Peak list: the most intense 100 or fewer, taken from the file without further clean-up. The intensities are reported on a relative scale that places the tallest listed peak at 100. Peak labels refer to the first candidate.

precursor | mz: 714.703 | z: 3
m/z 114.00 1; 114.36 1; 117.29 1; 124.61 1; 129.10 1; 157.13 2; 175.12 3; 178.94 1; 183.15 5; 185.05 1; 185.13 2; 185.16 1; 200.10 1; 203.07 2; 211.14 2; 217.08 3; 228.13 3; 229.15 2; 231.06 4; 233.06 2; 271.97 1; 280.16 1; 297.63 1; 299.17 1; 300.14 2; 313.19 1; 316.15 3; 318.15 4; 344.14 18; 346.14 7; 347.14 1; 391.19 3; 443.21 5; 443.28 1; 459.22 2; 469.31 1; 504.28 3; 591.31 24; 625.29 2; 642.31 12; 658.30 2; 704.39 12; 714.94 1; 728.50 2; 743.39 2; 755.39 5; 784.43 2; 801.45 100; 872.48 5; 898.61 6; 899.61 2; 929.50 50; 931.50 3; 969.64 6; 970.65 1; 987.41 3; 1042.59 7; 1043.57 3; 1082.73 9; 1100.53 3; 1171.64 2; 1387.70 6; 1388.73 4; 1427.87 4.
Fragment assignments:
- 175.12: y1 +R
- 391.19: y3 +SE
- 504.28: y4 +L
- 591.31: y5 +S
- 704.39: y6 +L
- 801.45: y7 +P
- 872.48: y8 +A
- 929.50: y9 +G
- 1042.59: y10 +L
- 1171.64: y11 +E
- 1387.70: y13 +TD
- 231.06: b2 +DD
- 344.14: b3 +I
- 443.21: b4 +V
- 642.31: b6 +QA
- 755.39: b7 +I
- 784.43: y7-NH3
- 625.29: b6-NH3
- 203.07: a2
- 316.15: a3
- 157.13: AI-CO internal
- 183.15: PL-CO internal
- 185.13: AI internal
- 200.10: QA internal
- 211.14: PL internal
- 217.08: TD internal
- 228.13: VQ internal
- 299.17: VQA internal
- 313.19: QAI internal
Sequences that fit:
  DDIVQAITDELGAPLSLSER - 99%
Formula: C91H152N24O35; Explained intensity: 78%; Bond coverage: 15 of 19; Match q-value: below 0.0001; From protein: Putative aldehyde dehydrogenase (SAV2122, Q99SD6); Residues: 82-101; Protein's organism: Staphylococcus aureus; Observed mass: 2141.087 Da; Order not fixed by the main ion series: Q5-A6, T8-D9, S18-E19

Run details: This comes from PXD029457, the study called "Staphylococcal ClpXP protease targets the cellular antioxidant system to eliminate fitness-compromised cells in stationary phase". Derived from Staphylococcus aureus. Digested with trypsin. These spectra were measured on Orbitrap Fusion Lumos.